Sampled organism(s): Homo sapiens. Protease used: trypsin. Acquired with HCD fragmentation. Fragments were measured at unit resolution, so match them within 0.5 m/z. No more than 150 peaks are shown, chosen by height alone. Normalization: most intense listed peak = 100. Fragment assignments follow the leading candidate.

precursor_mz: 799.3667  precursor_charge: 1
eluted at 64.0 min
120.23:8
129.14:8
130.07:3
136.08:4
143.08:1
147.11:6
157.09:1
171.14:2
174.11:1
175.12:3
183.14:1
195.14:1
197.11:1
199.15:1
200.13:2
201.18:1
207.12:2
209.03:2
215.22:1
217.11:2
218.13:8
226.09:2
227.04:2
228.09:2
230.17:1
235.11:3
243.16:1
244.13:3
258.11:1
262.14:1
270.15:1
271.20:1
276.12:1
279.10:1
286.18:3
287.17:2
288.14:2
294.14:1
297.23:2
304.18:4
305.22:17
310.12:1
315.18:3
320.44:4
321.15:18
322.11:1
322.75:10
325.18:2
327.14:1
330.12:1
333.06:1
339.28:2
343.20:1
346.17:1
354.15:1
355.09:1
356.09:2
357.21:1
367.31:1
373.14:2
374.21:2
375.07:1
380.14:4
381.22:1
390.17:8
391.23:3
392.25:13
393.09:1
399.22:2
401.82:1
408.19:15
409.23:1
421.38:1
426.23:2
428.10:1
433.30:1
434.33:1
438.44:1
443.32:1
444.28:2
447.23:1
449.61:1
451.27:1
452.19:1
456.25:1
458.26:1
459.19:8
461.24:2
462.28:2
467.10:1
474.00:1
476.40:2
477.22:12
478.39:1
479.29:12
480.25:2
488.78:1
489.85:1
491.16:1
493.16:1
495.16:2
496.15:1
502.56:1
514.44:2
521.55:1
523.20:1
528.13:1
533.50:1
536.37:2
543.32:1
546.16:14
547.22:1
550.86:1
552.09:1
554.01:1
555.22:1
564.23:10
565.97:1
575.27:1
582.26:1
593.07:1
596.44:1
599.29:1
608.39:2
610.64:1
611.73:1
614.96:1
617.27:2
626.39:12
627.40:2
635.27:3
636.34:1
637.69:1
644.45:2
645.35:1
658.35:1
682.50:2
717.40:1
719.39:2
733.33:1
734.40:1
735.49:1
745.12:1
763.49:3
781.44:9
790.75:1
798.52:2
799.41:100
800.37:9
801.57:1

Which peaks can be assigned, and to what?
147.11	y1
218.13	y2
305.22	y3
392.25	y4
479.29	y5
626.39	y6
321.15	b2
408.19	b3
495.16	b4
129.14	y1-18
200.13	y2-18
288.14	y3-17
374.21	y4-18
461.24	y5-18
390.17	b3-18
477.22	b4-18
564.23	b5-18
635.27	b6-18
781.44	precursor-18
391.23	b3-18 M+1
393.09	y4 M+1
409.23	b3 M+1
478.39	b4-18 M+1
480.25	y5 M+1
627.40	y6 M+1
636.34	b6-18 M+1

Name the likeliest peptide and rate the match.
(+42.01)-MFSSSAK
How sure: 99%

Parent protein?
Small ribosomal subunit protein eS7 (RPS7, P62081), residues 1 to 7.

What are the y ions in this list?
y1, y2, y3, y4, y5 and y6.

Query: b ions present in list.
b2, b3 and b4.

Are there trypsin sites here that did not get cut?
It has none.